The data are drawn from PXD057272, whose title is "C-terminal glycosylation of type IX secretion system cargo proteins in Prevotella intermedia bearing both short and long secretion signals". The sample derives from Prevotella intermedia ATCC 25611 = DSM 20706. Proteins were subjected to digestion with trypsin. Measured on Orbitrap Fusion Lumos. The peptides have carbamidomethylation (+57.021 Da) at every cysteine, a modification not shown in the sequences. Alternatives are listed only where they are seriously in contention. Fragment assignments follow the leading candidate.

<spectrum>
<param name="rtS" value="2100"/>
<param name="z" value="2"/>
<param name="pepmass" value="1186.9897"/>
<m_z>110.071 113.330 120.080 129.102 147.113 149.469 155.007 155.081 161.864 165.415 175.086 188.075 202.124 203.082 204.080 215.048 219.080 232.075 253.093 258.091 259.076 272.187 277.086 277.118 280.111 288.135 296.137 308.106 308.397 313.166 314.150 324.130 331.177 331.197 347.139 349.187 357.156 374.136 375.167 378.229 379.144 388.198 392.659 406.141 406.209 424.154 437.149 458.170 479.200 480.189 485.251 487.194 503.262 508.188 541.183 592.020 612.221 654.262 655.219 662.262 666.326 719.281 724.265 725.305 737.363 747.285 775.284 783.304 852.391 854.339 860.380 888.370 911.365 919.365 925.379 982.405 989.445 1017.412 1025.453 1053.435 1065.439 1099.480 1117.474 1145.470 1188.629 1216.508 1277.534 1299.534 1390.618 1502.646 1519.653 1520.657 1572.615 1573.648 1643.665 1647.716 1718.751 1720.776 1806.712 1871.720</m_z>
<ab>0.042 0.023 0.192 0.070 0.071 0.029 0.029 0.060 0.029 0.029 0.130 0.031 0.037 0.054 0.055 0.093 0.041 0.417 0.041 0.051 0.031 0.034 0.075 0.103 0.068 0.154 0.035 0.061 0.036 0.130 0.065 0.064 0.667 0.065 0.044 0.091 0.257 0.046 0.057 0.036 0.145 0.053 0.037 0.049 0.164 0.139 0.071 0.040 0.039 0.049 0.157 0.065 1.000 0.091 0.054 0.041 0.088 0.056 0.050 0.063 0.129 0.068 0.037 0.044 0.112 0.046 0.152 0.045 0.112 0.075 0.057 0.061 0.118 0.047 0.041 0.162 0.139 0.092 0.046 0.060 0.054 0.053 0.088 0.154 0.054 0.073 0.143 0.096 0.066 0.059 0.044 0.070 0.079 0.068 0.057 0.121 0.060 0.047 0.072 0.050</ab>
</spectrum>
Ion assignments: 110.071 = imm H, 120.080 = imm F, 129.102 = y1-H2O, 147.113 = y1, 204.080 = a2, 232.075 = b2, 324.130 = int HDA, 331.177 = y2-H2O, 347.139 = int M[Oxidation]AGA, 349.187 = y2, 357.156 = int PGW[Oxidation], 379.144 = b3, 388.198 = y3-H2O, 406.141 = int FEM[Oxidation]-H2O, 406.209 = y3, 424.154 = int FEM[Oxidation], 437.149 = int CFE, 480.189 = a4, 485.251 = y4-H2O, 487.194 = int HDAY, 503.262 = y4, 508.188 = b4, 541.183 = int CQHD, 655.219 = b5, 662.262 = b6-CH4SO, 666.326 = y5, 719.281 = b7-CH4SO, 737.363 = y6, 852.391 = y7, 854.339 = b15 2+, 919.365 = b9-CH4SO, 989.445 = y8, 1099.480 = y9-H2O, 1277.534 = y10, 1390.618 = y11, 1502.646 = y12-NH3, 1519.653 = y12, 1520.657 = y12 13C, 1572.615 = b14-CH4SO, 1643.665 = b15-CH4SO, 1647.716 = y14, 1718.751 = y15, 1806.712 = b16-CH4SO
First choice: ACFEM[Oxidation]AGAEICQHDAYPGW[Oxidation]K
Confidence: probable
Modifications: oxidation on M5 and oxidation on W19
Molecular formula: C102H145N27O33S3
Precursor mass error: -0.5 ppm
Cleavages seen: 16 of 19
Precursor neutral mass: 2371.965 Da